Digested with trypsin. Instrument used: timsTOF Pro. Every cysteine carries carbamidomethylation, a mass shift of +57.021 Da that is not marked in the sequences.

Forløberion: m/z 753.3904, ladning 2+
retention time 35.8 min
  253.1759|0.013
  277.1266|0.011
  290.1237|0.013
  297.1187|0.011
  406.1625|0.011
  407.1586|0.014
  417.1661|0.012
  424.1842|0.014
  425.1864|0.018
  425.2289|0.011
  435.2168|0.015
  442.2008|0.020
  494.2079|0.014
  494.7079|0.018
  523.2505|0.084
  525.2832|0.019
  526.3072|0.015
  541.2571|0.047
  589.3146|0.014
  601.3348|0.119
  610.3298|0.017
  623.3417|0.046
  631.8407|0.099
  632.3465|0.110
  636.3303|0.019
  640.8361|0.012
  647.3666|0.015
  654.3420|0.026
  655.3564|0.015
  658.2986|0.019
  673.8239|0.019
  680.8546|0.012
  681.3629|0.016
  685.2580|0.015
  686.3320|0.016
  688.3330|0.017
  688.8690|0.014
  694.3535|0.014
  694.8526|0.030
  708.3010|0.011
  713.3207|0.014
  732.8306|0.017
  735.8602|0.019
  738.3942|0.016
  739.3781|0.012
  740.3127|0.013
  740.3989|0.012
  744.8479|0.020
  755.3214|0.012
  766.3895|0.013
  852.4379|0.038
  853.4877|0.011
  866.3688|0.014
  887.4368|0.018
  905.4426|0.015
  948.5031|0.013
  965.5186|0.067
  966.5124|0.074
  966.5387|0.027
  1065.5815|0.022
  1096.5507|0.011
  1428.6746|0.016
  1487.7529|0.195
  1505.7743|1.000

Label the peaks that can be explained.
1505.77 (p); 601.33 (y5); 632.35 (y11^2+ iso1); 631.84 (y11^2+); 523.25 (b5-H2O); 965.52 (y8); 541.26 (b5); 623.34 (y11-NH3^2+); 852.44 (y7); 654.34 (b6); 442.20 (b4); 636.33 (b6-H2O); 887.44 (b8-H2O); 738.39 (y6); 905.44 (b8); 688.87 (y12^2+); 424.18 (b4-H2O); 948.50 (y8-NH3)

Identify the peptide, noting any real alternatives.
- ENPTVLNHPDLTR (99%)

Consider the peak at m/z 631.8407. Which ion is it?
The signal at m/z 631.8407 corresponds to y11^2+, namely the last 11 residues (PTVLNHPDLTR), charge 2+.